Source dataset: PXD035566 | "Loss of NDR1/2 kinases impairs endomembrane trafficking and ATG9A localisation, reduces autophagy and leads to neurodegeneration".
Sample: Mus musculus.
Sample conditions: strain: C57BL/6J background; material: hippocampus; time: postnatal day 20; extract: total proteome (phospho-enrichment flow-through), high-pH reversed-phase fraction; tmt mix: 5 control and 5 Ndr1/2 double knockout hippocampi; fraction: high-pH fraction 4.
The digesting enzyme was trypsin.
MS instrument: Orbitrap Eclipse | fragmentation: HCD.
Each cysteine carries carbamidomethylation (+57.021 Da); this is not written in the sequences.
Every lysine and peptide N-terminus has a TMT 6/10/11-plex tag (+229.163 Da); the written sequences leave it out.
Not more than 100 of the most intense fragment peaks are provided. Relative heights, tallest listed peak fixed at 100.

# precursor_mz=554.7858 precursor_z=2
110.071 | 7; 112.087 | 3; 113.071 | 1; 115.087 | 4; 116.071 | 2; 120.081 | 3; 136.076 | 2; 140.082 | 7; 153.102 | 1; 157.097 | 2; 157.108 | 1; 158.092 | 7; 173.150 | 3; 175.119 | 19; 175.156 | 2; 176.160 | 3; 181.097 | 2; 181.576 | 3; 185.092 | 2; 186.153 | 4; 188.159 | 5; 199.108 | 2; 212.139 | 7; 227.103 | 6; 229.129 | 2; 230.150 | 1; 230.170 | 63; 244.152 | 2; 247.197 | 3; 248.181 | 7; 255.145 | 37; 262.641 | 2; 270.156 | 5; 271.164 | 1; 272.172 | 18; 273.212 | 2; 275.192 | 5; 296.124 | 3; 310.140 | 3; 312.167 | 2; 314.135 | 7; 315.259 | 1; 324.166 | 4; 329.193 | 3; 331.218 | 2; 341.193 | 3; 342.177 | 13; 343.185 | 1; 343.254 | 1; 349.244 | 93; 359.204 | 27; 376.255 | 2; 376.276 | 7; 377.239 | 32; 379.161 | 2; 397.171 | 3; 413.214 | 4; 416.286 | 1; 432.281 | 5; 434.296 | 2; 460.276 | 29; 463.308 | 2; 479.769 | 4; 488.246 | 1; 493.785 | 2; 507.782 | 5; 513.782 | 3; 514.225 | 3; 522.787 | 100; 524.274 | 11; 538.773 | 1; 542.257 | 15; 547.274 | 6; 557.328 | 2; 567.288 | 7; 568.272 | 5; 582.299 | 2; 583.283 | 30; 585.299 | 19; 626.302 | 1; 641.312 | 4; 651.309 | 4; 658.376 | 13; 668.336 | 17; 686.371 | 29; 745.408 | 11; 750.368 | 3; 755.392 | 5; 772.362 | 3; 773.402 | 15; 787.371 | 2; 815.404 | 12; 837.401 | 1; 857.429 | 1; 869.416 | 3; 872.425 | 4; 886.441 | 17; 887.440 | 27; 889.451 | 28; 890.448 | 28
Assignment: FM(ox)PESPR
Posterior probability: 99%
PTMs: oxidation on M2
Theoretical neutral mass: 1107.5586 Da
Neutral mass: 1107.557 Da
Order taken from the database: none
Marked peaks: prec-CH4SO^2 (522.787); a1 (349.244); tag ion (230.170); y2-NH3 (255.145); b1 (377.239); b4-CH4SO (686.371); b2-CH4SO (460.276); y3 (359.204); y1 (175.119); y5 (585.299); y2 (272.172); y6-CH4SO (668.336); b5-CH4SO (773.402); y3-NH3 (342.177); b2 (524.274); y1-NH3 (158.092); y5-H2O (567.288); internal PES (314.135); y5-NH3 (568.272); imm(R-NH3) (112.087); y3-H2O (341.193); imm(F) (120.081); b4 (750.368); internal PES-H2O (296.124); b3-CH4SO (557.328); y4 (488.246); b5 (837.401); y1-H2O (157.108)